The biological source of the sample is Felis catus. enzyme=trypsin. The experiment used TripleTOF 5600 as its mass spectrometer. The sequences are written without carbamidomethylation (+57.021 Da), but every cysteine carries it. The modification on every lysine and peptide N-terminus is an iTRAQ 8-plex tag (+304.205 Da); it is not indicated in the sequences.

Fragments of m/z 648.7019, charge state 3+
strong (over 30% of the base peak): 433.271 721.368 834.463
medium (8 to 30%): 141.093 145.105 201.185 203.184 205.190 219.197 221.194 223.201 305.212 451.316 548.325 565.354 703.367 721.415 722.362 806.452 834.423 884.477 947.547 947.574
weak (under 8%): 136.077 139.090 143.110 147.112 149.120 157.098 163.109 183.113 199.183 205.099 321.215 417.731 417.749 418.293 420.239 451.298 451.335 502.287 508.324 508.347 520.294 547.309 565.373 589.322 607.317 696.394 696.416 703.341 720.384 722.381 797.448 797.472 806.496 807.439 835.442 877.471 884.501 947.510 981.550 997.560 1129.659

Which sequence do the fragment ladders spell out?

The precursor appears at m/z 648.7019 with charge 3+; its neutral mass is 1943.084 Da.

y-ion series, C-terminus onward, starting at 19.018 (water plus a proton):
y1 451.316: +432.298 = K(+304.21)
y2 565.354: +114.038 = N
y3 696.394: +131.040 = M
y4 797.448: +101.054 = T
y5 884.477: +87.029 = S
y6 997.560: +113.083 = L/I
Spacing between the final y ion and MH+: 946.53 = an open gap

b series, N-terminal residue first, counted from a proton (1.007):
b1 433.271: +432.264 = Q with the terminal +304.21
b2 520.294: +87.023 = S
b4 721.368: +201.074 = tentatively N + S, order unknown
b5 834.463: +113.095 = L/I
b6 947.547: +113.084 = L/I

So far the sequence reads QS(201.074 Da)LLLSTMNK, with masses in place of the unread parts. Read L as L or I.

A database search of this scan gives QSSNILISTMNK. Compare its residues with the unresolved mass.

The gap of 201.074 is SN, calculated 201.075.
Whole peptide: calculated 1943.097 Da, measured 1943.084.

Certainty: high
Peak labels: 451.316 (y1) | 565.354 (y2) | 696.394 (y3) | 797.448 (y4) | 884.477 (y5) | 997.560 (y6) | 433.271 (b1) | 520.294 (b2) | 721.368 (b4) | 834.463 (b5) | 947.547 (b6) | 548.325 (y2-NH3) | 547.309 (y7-NH3^2+) | 502.287 (b2-H2O) | 589.322 (b3-H2O) | 703.367 (b4-H2O) | 1129.659 (b8-H2O) | 305.212 (whole tag)